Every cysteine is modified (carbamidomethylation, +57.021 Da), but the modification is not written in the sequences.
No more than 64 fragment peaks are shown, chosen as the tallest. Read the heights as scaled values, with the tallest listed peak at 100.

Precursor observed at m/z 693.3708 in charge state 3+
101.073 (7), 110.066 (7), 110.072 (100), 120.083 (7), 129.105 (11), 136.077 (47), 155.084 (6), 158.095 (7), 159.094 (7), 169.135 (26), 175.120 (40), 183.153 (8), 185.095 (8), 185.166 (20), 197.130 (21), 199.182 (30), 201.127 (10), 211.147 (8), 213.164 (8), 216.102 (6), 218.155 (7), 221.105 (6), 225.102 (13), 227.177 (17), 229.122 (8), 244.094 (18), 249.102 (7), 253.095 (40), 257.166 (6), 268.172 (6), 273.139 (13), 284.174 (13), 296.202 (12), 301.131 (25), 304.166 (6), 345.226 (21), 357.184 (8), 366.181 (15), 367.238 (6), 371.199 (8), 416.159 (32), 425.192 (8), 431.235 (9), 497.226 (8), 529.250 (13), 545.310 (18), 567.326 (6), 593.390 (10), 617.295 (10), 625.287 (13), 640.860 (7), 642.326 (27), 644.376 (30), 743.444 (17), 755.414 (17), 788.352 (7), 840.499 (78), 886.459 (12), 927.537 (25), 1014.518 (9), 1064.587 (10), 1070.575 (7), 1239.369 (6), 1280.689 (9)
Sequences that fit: {"LLYHDIMQHSPVVAEAVR": "99%"}
Molecular formula: C93H148N26O26S
Intensity explained: 68%
Bond coverage: 12 of 17
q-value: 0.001
Species: Clonorchis sinensis
Measured neutral mass: 2077.091 Da
Cleavage: one end was not made by the enzyme
Peak annotations:
101.073 7 immonium Q
110.066 7 ?
110.072 100 immonium H
120.083 7 ?
129.105 11 ?
136.077 47 immonium Y
155.084 6 ?
158.095 7 y1-NH3
159.094 7 ?
169.135 26 int PV-CO
175.120 40 y1
183.153 8 ?
185.095 8 int SP
185.166 20 ?
197.130 21 int PV
199.182 30 a2
201.127 10 ?
211.147 8 ?
213.164 8 ?
216.102 6 ?
218.155 7 ?
221.105 6 ?
225.102 13 ?
227.177 17 b2
229.122 8 y4-NH3^2
244.094 18 ?
249.102 7 ?
253.095 40 int HD
257.166 6 y2-NH3
268.172 6 ?
273.139 13 ?
284.174 13 ?
296.202 12 ?
301.131 25 int YH
304.166 6 ?
345.226 21 y3
357.184 8 ?
366.181 15 int HDI
367.238 6 int PVVA
371.199 8 ?
416.159 32 int YHD
425.192 8 ?
431.235 9 ?
497.226 8 ?
529.250 13 ?
545.310 18 y5
567.326 6 ?
593.390 10 ?
617.295 10 ?
625.287 13 ?
640.860 7 ?
642.326 27 b5
644.376 30 y6
743.444 17 y7
755.414 17 b6
788.352 7 ?
840.499 78 y8
886.459 12 b7
927.537 25 y9
1014.518 9 b8
1064.587 10 y10
1070.575 7 ?
1239.369 6 ?
1280.689 9 ?

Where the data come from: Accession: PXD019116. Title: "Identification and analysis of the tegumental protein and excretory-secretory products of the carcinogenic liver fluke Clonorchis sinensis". Species in the dataset: Rattus norvegicus and Clonorchis sinensis. The sample: time: adult stage. Proteolysis: trypsin. Instrument of acquisition: LTQ Orbitrap Elite.